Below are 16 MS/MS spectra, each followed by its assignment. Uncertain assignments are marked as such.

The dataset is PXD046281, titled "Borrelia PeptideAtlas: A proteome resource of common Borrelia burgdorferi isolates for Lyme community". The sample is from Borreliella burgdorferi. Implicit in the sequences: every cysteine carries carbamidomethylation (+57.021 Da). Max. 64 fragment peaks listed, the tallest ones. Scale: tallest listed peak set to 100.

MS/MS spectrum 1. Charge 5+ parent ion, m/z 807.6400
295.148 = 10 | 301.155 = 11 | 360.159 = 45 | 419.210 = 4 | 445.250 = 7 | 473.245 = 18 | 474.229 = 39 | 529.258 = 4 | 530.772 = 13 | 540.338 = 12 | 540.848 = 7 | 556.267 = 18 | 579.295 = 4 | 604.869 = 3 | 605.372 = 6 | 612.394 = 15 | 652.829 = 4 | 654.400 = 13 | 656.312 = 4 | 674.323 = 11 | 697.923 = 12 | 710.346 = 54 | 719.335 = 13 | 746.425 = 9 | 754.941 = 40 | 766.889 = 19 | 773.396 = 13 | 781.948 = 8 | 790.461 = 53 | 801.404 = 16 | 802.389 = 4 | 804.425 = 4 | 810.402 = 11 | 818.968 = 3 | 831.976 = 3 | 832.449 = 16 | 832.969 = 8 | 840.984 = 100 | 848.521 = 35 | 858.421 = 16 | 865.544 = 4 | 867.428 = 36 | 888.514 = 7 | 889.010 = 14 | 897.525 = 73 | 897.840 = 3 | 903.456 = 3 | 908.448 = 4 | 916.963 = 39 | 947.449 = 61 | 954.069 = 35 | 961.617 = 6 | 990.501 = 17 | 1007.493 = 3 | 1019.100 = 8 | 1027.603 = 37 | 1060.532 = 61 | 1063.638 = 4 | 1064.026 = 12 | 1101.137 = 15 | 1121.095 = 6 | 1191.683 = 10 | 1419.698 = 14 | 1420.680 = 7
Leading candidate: FRDHYLDLPFDISNVFFILTANSVETIPRPLLNR at M+1
ID confidence: 0.90
Modified residues: none
Molecular formula: C188H286N48O51
Share of listed intensity explained: 93%
Order not fixed by the main ion series: F1-D3, L6-D7, T26-I27, P28-R29, P30-R34
Interpreted peaks: 840.98 = y15 2+ | 897.53 = y16 2+ | 1060.53 = b8 | 947.45 = b7 | 710.35 = b11 2+ | 790.46 = y14 2+ | 360.16 = internal PFD | 754.94 = y13 2+ | 474.23 = b7 2+ | 916.96 = b15 2+ | 1027.60 = y18 2+ | 867.43 = b14 2+ | 848.52 = y7-NH3 | 954.07 = y17 2+ | 766.89 = b12 2+ | 473.25 = internal DLPF | 556.27 = b4 | 990.50 = b16 2+ | 801.40 = b13-H2O 2+ | 858.42 = b14-H2O 2+ | 612.39 = y5 | 1101.14 = y19 2+ | 1419.70 = b11 | 889.01 = y16-NH3 2+ | 530.77 = b8 2+ | 719.34 = b5 | 654.40 = y11 2+ | 697.92 = y12 2+ | 540.34 = y9 2+ | 1064.03 = b17 2+ | 674.32 = internal PFDISN | 810.40 = b13 2+ | 301.16 = internal SNV | 1191.68 = y10-NH3 | 295.15 = internal FF | 746.43 = y13-NH3 2+ | 781.95 = y14-NH3 2+ | 1019.10 = y18-NH3 2+ | 1420.68 = b11 iso1 | 540.85 = y9 2+ iso1 | 888.51 = y16-H2O 2+ | 605.37 = y10 2+ iso1 | 961.62 = y8-NH3 | 652.83 = b10 2+ | 579.30 = b9 2+ | 865.54 = y7 | 419.21 = b3 | 908.45 = b15-NH3 2+ | 604.87 = y10 2+ | 831.98 = y15-H2O 2+

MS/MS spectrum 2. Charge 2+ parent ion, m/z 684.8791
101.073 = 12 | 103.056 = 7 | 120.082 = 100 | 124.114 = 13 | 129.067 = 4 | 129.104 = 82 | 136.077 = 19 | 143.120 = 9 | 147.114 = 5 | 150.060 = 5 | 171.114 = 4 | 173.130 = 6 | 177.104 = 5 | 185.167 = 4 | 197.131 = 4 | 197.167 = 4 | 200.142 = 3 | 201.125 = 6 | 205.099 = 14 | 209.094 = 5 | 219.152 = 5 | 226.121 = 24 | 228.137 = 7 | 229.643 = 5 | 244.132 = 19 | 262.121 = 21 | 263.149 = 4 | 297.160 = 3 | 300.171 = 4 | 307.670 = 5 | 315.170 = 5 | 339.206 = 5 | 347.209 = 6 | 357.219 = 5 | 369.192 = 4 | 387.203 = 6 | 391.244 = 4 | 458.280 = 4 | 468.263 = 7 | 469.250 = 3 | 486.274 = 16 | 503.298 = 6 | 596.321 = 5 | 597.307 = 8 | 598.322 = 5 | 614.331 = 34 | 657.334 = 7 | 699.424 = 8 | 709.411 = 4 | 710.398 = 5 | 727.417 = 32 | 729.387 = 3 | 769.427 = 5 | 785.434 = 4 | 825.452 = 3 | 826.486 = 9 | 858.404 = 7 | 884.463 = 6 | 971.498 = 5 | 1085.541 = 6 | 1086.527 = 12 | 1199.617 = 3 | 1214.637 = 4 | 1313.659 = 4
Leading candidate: no confident match

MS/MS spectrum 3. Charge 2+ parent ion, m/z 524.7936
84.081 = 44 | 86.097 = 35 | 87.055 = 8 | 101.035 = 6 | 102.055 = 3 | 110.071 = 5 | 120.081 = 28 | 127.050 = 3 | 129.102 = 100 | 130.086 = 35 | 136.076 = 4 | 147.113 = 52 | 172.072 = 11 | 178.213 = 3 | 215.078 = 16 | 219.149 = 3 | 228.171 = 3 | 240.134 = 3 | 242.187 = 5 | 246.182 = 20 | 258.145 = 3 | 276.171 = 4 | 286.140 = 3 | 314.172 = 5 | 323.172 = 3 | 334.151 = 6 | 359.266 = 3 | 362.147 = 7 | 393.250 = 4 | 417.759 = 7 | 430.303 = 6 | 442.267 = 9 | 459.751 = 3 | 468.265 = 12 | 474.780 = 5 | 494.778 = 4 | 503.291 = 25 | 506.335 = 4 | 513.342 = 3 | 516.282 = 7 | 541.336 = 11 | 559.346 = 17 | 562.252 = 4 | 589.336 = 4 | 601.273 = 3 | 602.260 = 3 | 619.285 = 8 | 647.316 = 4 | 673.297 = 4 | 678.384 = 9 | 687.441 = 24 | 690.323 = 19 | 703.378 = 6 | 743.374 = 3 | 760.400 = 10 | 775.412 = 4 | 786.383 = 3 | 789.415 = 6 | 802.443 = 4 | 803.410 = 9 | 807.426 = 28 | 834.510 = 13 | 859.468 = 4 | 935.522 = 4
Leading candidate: (ac)-GN(deam)FKEALVK
ID confidence: 0.90
Modified residues: acetylation on the N-terminus and deamidation on N2
Molecular formula: C48H77N11O15
Share of listed intensity explained: 59%
Order not fixed by the main ion series: G1-N2
Interpreted peaks: 129.10 = y1-H2O | 147.11 = y1 | 84.08 = imm. K-NH3 | 86.10 = imm. L/I | 130.09 = y1-NH3 | 120.08 = imm. F | 687.44 = y6 | 246.18 = y2 | 559.35 = y5 | 834.51 = y7 | 541.34 = y5-H2O | 442.27 = internal KEAL | 417.76 = y7 2+ | 430.30 = y4 | 314.17 = internal EAL | 276.17 = internal FK | 359.27 = y3 | 240.13 = internal KE-H2O | 258.15 = internal KE | 228.17 = y2-H2O | 102.06 = imm. E

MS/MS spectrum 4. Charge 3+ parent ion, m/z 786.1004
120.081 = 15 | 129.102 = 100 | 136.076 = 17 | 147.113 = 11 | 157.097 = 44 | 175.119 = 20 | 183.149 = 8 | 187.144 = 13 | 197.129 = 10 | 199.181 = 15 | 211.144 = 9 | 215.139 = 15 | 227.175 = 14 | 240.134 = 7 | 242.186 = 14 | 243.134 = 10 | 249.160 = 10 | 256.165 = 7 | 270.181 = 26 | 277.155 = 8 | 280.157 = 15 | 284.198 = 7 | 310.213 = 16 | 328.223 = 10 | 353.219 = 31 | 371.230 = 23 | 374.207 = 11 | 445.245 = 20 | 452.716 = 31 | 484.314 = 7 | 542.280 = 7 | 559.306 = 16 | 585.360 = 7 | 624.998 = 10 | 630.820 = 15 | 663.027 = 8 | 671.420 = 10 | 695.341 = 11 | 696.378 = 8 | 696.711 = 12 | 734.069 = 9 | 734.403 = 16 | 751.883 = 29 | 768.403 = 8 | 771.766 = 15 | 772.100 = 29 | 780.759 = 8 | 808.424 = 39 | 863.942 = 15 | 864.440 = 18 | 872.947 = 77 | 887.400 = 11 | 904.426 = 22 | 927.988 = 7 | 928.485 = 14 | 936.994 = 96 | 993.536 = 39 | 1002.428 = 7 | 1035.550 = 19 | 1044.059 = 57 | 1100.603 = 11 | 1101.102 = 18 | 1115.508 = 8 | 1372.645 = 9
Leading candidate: no confident match

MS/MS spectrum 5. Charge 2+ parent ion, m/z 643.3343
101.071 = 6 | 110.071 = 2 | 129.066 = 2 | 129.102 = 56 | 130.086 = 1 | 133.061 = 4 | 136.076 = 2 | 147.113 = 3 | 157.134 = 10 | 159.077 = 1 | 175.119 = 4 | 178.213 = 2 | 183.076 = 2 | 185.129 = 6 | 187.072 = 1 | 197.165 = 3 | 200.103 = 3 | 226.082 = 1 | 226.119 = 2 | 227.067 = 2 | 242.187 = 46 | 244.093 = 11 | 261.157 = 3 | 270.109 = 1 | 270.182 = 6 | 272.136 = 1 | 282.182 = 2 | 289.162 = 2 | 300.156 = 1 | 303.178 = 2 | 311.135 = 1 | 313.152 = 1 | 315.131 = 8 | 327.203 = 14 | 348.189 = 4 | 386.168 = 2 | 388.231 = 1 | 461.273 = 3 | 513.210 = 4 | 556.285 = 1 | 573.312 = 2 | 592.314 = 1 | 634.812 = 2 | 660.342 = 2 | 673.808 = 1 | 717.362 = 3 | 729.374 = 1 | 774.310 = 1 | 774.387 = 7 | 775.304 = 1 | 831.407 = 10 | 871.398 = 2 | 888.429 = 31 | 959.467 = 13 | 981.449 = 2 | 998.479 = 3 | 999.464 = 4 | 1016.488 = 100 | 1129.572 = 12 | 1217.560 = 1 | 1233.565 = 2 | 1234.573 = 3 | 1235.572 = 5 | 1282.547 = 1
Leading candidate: no reliable match

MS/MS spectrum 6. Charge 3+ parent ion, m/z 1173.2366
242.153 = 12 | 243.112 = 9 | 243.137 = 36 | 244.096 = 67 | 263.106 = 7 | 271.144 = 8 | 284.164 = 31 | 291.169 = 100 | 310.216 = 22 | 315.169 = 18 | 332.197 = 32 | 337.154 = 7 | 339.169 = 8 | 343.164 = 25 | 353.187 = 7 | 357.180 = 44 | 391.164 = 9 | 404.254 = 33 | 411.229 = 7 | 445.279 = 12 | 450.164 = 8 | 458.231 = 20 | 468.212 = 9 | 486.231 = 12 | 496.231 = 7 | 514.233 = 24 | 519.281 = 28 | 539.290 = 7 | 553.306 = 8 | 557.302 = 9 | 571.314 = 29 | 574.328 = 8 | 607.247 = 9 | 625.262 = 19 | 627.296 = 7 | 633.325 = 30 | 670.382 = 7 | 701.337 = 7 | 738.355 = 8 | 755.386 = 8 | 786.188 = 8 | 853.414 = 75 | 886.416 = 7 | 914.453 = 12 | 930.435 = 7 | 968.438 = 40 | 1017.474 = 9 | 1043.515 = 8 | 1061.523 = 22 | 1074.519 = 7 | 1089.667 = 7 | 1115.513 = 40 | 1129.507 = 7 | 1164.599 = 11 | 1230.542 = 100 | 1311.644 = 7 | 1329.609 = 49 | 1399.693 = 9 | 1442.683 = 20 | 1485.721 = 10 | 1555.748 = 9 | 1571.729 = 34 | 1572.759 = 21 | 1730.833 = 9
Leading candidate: unidentified

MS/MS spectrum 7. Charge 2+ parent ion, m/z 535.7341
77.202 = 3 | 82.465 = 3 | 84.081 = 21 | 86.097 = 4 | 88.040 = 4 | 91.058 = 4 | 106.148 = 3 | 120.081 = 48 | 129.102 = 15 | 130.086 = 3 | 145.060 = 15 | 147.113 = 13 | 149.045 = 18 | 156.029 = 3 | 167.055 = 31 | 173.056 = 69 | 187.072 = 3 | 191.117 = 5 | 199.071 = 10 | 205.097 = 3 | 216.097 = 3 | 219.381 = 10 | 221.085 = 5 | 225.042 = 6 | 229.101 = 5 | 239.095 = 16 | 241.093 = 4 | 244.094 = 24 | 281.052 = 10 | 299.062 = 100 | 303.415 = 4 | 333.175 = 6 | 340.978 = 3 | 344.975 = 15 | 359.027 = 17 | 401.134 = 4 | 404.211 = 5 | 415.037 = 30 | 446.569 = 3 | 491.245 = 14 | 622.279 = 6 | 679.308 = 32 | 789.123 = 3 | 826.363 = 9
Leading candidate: N(deam)GAFGMSAGEK at M+1
ID confidence: 0.99
Modified residues: deamidation on N1
Molecular formula: C44H68N12O17S
Share of listed intensity explained: 48%
Order not fixed by the main ion series: N1-G2, G9-E10
Interpreted peaks: 173.06 = b2 | 120.08 = imm. F | 679.31 = y7 | 244.09 = b3 | 84.08 = imm. K-NH3 | 129.10 = y1-H2O | 145.06 = a2 | 491.25 = y5 | 147.11 = y1 | 826.36 = y8 | 622.28 = y6 | 333.18 = y3 | 404.21 = y4 | 88.04 = a1 | 205.10 = internal FG | 156.03 = b2-NH3 | 130.09 = y1-NH3 | 187.07 = internal GE | 216.10 = a3

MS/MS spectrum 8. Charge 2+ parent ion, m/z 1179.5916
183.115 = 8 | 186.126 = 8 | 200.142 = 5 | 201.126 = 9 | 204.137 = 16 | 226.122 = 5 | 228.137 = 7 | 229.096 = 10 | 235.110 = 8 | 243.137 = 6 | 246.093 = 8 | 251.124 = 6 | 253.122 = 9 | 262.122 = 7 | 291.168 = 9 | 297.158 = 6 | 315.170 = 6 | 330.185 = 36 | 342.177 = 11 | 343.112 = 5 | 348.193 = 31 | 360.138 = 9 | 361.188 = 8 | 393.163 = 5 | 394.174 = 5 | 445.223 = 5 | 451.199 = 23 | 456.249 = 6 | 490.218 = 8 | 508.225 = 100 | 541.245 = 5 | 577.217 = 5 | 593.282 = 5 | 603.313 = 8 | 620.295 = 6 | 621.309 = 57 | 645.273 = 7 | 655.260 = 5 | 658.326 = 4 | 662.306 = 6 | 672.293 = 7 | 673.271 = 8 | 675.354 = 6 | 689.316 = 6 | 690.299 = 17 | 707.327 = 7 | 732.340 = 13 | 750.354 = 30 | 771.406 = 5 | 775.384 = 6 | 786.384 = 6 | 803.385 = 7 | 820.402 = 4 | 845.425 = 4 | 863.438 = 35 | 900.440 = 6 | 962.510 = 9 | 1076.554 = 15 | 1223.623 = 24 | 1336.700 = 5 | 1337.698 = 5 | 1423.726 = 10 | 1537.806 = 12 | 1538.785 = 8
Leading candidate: not identified

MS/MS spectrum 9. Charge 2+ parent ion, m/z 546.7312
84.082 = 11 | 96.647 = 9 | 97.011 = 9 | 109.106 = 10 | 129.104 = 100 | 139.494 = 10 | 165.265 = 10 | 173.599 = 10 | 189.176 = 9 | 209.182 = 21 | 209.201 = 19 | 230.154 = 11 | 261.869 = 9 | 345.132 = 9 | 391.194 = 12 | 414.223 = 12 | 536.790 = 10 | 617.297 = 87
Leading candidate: no reliable match

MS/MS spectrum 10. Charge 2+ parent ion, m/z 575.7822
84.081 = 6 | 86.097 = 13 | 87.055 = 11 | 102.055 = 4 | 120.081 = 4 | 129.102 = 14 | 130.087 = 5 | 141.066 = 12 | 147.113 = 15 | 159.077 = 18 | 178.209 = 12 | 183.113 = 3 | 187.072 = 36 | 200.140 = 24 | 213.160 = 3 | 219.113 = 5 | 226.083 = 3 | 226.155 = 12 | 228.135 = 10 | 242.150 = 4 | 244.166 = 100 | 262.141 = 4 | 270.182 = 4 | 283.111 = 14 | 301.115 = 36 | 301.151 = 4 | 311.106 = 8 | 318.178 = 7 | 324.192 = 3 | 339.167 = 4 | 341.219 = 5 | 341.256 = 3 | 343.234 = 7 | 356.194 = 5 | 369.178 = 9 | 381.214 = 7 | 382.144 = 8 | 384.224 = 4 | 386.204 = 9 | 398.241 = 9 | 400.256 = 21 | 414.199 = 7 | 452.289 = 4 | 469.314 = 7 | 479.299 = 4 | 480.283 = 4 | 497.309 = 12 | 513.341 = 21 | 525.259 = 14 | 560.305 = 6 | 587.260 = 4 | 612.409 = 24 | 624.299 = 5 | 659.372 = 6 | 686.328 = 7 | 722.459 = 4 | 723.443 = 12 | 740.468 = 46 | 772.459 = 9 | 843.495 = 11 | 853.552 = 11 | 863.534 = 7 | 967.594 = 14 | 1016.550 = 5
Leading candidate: no reliable match

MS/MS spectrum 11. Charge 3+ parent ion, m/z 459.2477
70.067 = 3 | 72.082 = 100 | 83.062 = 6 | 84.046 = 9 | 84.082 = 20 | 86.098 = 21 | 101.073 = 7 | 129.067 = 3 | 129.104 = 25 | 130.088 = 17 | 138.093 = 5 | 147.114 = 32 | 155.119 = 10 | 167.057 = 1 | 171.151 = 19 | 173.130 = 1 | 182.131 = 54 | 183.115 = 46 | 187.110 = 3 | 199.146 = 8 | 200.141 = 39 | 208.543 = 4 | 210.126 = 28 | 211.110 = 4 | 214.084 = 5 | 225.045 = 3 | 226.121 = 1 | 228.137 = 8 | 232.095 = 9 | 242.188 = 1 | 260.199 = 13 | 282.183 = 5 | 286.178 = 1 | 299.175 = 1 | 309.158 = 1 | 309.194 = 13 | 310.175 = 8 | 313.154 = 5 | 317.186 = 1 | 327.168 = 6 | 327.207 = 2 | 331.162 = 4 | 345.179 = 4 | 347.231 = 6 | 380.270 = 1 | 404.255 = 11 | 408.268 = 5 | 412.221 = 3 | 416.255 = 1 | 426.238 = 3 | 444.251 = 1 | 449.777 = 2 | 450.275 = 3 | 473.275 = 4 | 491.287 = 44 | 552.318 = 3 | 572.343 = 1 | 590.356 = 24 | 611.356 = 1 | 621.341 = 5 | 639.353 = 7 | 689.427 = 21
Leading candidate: none found

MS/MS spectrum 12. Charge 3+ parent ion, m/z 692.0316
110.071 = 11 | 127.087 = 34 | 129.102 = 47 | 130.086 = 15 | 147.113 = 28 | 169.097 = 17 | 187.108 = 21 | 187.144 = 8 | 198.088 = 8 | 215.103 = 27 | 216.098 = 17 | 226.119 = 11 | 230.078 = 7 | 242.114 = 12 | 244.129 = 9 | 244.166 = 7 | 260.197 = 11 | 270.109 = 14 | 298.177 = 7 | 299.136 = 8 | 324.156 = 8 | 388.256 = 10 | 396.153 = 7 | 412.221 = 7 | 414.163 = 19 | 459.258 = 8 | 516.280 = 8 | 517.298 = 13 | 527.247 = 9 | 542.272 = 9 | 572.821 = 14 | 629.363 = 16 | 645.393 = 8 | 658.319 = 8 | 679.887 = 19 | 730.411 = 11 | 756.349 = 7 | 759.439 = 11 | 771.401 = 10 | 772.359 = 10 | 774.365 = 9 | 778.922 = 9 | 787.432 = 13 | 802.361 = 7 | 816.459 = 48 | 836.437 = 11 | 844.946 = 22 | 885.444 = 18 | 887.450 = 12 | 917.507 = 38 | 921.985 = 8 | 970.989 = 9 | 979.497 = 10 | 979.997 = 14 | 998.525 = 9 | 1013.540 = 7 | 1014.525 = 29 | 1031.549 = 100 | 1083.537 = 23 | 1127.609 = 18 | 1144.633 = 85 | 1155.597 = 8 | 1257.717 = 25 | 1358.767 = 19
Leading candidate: (ac)-VDKDNTTIINTGNKEQIK at M+1
ID confidence: 0.95
Modified residues: acetylation on the N-terminus
Molecular formula: C87H149N25O33
Share of listed intensity explained: 62%
Order not fixed by the main ion series: V1-K3
Interpreted peaks: 1031.55 = y9 | 1144.63 = y10 | 816.46 = y7 | 129.10 = y1-H2O | 917.51 = y8 | 1014.53 = y9-NH3 | 147.11 = y1 | 1257.72 = y11 | 844.95 = y15 2+ | 1358.77 = y12 | 679.89 = y12 2+ | 1127.61 = y10-NH3 | 216.10 = internal NT | 629.36 = y11 2+ | 130.09 = y1-NH3 | 572.82 = y10 2+ | 787.43 = y14 2+ | 517.30 = y4 | 836.44 = y15-NH3 2+ | 730.41 = y13 2+ | 260.20 = y2 | 759.44 = y6 | 388.26 = y3 | 244.13 = internal DK | 516.28 = y9 2+ | 459.26 = y8 2+ | 198.09 = internal NT-H2O | 645.39 = y5 | 230.08 = internal DN | 1013.54 = y9-H2O

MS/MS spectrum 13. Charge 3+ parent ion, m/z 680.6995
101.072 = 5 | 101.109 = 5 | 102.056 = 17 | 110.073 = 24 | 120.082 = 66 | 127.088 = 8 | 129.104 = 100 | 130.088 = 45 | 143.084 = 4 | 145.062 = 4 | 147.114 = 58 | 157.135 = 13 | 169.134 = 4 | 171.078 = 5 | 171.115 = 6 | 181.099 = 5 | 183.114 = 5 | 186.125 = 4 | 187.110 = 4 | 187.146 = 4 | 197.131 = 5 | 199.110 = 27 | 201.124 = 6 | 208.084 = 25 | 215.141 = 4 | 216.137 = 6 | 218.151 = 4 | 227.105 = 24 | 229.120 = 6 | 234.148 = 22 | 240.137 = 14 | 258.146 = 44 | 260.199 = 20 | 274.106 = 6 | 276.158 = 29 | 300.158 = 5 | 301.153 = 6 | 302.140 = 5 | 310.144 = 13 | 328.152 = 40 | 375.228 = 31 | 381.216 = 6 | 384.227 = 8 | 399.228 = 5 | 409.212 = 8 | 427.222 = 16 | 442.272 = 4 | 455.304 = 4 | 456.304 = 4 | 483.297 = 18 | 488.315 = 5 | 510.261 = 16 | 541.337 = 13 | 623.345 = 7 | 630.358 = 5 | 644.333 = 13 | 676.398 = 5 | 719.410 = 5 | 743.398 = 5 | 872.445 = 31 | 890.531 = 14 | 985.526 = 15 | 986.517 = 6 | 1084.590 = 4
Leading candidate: unassigned

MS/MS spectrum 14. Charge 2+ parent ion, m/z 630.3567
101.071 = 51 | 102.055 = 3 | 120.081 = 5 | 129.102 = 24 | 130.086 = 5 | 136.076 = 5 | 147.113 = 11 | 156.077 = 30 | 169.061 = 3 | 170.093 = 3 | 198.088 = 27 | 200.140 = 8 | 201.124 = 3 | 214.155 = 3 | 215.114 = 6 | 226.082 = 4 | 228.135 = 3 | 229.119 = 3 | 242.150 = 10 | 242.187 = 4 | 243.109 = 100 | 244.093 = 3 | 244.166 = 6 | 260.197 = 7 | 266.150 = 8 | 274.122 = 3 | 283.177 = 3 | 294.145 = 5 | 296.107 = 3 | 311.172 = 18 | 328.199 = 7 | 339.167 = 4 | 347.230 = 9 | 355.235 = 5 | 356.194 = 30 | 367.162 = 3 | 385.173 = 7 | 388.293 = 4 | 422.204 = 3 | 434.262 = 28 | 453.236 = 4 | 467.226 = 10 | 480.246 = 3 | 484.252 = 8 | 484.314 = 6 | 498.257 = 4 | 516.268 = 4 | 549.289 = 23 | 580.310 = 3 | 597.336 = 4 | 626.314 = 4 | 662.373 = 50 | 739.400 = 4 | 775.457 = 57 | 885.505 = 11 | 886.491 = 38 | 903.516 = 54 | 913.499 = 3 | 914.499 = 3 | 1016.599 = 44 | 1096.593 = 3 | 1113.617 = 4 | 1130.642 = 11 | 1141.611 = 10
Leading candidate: no reliable match

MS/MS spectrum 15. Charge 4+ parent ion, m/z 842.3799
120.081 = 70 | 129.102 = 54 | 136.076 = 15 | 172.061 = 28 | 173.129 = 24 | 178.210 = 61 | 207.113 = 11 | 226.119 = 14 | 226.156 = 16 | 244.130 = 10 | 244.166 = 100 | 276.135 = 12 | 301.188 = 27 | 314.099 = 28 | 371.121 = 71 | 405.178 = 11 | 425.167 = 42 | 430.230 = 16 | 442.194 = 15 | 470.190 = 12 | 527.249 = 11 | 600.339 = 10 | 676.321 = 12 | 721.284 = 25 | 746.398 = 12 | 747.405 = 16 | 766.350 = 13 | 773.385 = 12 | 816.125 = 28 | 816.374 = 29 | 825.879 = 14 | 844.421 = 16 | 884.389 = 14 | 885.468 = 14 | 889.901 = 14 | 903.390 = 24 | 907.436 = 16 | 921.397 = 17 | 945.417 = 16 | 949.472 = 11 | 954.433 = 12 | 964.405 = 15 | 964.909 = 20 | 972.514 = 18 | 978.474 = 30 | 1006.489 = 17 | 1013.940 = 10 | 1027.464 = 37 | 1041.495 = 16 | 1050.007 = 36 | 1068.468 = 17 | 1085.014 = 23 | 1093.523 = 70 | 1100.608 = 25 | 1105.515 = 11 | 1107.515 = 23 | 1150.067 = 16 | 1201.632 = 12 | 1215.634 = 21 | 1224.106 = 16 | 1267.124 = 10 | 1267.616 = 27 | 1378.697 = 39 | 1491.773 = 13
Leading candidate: no peptide assigned

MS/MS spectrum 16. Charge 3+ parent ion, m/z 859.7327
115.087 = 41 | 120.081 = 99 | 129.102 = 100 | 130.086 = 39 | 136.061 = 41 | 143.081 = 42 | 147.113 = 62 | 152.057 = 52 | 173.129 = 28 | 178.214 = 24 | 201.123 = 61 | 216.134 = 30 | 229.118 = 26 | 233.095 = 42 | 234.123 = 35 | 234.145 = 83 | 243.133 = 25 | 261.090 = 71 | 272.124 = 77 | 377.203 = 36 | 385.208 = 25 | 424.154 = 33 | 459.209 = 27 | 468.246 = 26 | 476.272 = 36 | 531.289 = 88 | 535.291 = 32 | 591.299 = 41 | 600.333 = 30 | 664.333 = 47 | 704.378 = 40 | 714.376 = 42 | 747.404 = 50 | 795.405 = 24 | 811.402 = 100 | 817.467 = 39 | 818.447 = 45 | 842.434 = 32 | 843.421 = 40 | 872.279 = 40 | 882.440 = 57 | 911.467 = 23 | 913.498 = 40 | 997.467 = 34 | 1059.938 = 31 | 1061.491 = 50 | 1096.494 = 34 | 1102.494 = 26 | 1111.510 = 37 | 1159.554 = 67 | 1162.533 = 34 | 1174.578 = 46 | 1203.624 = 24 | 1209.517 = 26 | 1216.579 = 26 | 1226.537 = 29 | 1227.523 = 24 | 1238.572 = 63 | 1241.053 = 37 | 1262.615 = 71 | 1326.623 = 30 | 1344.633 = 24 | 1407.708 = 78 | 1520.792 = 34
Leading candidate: no confident match